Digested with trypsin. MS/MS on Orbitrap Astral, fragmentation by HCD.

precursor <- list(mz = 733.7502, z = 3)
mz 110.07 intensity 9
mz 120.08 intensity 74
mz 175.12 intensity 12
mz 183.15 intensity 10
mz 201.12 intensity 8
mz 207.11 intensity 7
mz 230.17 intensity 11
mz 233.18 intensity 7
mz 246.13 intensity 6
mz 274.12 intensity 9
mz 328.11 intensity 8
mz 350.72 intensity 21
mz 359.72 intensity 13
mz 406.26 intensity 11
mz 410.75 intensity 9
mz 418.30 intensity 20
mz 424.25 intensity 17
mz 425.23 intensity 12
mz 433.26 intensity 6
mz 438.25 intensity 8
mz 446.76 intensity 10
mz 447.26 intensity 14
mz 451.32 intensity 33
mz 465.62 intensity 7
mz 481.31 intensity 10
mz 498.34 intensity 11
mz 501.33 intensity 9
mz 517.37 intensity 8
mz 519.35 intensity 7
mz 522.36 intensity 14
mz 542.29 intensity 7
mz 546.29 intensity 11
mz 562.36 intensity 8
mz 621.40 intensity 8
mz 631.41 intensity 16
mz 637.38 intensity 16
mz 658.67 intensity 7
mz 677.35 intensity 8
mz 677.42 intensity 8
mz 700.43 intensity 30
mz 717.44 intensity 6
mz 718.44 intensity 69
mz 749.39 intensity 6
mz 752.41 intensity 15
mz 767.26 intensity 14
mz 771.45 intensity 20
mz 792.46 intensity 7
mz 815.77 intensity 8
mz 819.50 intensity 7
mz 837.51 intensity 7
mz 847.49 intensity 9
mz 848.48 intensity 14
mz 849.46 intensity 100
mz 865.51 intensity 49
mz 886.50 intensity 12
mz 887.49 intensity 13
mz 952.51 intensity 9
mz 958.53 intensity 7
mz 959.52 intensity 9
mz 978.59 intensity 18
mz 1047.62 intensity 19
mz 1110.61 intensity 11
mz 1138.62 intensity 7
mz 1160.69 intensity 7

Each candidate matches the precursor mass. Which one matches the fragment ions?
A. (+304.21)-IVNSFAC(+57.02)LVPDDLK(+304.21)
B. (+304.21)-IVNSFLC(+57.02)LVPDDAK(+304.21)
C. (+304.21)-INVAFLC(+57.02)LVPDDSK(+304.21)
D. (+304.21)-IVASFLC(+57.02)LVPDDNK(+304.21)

B
b and y ions matched: 6 for A, 13 for B, 4 for C and 3 for D.

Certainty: confident
Identified fragments: y5 (849.46), Imm-F (120.08), b4 (718.44), b5 (865.51), y1 (451.32), b4-H2O (700.43), b1 (418.30), b6 (978.59), y3 (637.38), b3 (631.41), y4 (752.41), y2 (522.36), b5-NH3 (848.48), y5++ (425.23), b5-H2O (847.49), int LC(+57.02) (274.12), int PDD (328.11), b2 (517.37), b7 (1138.62), a5 (837.51), int LC(+57.02)-CO (246.13)